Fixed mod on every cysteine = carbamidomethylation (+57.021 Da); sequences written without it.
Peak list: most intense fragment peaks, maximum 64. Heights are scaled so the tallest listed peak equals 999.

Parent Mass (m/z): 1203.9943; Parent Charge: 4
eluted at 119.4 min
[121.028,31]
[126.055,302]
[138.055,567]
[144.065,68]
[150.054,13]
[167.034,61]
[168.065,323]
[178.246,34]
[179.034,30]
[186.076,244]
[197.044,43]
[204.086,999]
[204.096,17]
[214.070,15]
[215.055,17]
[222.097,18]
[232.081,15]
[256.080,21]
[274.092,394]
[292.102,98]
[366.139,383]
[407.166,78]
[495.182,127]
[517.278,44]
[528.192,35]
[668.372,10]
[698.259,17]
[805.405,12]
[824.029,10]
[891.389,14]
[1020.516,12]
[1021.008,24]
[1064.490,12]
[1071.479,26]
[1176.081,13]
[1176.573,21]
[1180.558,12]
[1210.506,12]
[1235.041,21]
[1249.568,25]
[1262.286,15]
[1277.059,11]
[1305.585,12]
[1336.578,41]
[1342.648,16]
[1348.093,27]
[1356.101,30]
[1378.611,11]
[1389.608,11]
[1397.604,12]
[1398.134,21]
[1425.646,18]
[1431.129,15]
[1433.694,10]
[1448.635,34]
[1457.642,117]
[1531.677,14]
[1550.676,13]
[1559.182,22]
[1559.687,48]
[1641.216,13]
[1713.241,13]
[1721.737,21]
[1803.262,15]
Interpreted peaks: {"517.278": "y4", "805.405": "y6 +CK", "1249.568": "y9 +WEE", "1433.694": "y11 +AL", "1235.041": "y20++", "138.055": "oxonium HexNAc fragment", "144.065": "oxonium HexNAc fragment", "168.065": "oxonium HexNAc-2H2O", "186.076": "oxonium HexNAc-H2O", "204.086": "oxonium HexNAc", "366.139": "oxonium HexHexNAc", "528.192": "oxonium Hex2HexNAc", "1356.101": "Y0++", "1457.642": "Y1++", "1559.182": "Y2++", "1559.687": "Y2++ 13C"}
ID: ELPGVCNETM(+15.99)MALWEECKPCLK, glycosylated (about 2102 Da of glycan, composition uncertain), 90%

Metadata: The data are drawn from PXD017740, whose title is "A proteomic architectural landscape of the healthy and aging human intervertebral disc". Taxonomy: Homo sapiens. Conditions of this sample: material: intervertebral disc; extract: 4M guanidine hydrochloride extract, tryptic peptides; fraction: high pH reversed-phase fraction 2. Peptides were generated by digestion with trypsin. How were the spectra acquired? On Orbitrap Fusion Lumos, using HCD.